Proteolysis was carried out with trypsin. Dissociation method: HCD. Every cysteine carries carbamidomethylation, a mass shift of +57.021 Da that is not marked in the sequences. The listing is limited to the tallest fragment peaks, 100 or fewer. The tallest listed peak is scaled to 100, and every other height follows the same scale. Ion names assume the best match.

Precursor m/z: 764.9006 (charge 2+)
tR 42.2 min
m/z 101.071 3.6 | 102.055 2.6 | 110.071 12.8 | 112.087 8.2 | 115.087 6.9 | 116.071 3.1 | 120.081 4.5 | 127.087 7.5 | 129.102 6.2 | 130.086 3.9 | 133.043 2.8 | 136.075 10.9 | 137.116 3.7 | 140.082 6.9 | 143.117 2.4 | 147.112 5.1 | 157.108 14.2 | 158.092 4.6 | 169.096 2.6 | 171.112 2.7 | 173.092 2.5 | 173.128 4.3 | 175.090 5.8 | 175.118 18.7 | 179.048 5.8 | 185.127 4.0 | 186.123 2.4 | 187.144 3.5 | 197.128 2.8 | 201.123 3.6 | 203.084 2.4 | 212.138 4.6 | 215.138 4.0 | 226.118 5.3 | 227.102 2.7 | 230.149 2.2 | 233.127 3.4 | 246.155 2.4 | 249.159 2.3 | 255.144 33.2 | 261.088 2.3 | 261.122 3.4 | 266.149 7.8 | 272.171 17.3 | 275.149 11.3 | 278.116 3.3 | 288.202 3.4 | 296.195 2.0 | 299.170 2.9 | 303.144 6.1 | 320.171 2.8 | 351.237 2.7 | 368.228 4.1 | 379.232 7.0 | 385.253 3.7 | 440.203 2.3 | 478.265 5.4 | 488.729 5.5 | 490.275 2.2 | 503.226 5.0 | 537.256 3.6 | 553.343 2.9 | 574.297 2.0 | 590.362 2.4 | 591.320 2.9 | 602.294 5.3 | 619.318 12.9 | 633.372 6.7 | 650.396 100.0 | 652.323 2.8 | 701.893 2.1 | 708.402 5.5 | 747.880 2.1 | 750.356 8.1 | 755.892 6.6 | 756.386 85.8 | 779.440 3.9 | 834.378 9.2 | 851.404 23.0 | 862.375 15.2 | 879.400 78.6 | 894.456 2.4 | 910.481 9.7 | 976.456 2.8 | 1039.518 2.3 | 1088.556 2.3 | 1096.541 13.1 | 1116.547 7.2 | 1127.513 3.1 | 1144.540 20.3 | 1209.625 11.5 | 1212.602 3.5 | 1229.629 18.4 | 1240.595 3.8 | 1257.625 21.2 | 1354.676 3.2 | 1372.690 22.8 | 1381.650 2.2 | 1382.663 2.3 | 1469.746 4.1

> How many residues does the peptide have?
13 residues in total.

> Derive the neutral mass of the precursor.
M = (m/z − 1.00728) × 2 = 1527.787 Da.

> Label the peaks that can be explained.
y6 at 650.396; parent-17^2 at 756.386; b7 at 879.400; y2-17 at 255.144; a7 at 851.404; y12 at 1372.690; b11 at 1257.625; b10 at 1144.540; y1 at 175.118; a11 at 1229.629; y2 at 272.171; b7-17 at 862.375; y1-18 at 157.108; y10 at 1096.541; b5 at 619.318; y11 at 1209.625; imm(Y) at 136.075; y8 at 910.481; imm(R-17) at 112.087; b6 at 750.356; internal-PPA at 266.149; a10 at 1116.547; internal-PPAL at 379.232; y6-17 at 633.372; parent-18^2 at 755.892; b2-17 at 303.144; b8^2 at 488.729; b5-17 at 602.294; y1-17 at 158.092; y3-17 at 368.228; internal-AL at 185.127; y7 at 779.440; b11-17 at 1240.595; y3 at 385.253; b9^2 at 537.256; b12 at 1354.676; b10-17 at 1127.513; y5 at 553.343; a5 at 591.320; b8 at 976.456; b2 at 320.171; internal-EP at 227.102; internal-LG at 171.112; imm(E) at 102.055; internal-PA at 169.096; internal-LG-28 at 143.117; y9 at 1039.518; b7^2 at 440.203; internal-EM at 261.088; b4 at 490.275

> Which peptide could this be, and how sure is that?
RYLGEMEPPALPR - firm